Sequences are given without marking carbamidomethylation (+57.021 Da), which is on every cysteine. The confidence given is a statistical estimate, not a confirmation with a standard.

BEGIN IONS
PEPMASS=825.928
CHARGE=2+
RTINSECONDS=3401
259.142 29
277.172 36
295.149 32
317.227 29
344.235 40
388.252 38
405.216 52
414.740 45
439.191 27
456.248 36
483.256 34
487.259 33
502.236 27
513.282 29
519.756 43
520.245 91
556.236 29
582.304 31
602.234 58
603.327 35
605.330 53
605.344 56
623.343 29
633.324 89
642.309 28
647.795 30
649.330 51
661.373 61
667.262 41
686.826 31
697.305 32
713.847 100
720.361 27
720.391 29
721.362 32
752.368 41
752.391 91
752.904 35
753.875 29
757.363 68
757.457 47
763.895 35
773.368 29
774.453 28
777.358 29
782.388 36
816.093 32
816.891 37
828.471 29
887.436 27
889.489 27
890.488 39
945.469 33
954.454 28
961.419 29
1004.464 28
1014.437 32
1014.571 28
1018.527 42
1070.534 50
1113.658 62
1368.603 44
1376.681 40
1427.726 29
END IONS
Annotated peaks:
y4 388.252
y6 +CI 661.373
y7 +I 774.453
y8 +D 889.489
y9 +E 1018.527
y13^2+ 752.391
b3 +FKE 405.216
b4 +D 520.245
b5 +I 633.324
b2-17 259.142
b4-18 502.236
a5 605.330
Proposed peptides:
1) FKEDIEDICIAAVK (0.99)
PTMs: only the fixed ones
Molecular formula: C73H119N17O24S
Theoretical neutral mass: 1649.8335 Da
Intensity explained: 24%
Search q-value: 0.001
Specificity: one end was not made by the enzyme
Stretches of unproven order: K2-E3, C9-I10, A11-K14

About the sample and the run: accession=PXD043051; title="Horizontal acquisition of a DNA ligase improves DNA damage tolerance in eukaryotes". The sample under study is from Adineta vaga. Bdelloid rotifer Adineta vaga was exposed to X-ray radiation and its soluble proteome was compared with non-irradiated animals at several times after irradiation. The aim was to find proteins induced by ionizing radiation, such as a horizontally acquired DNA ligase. The sample: material: whole animal soluble protein extract. Proteins were proteolysed with trypsin. Data acquired on timsTOF Pro.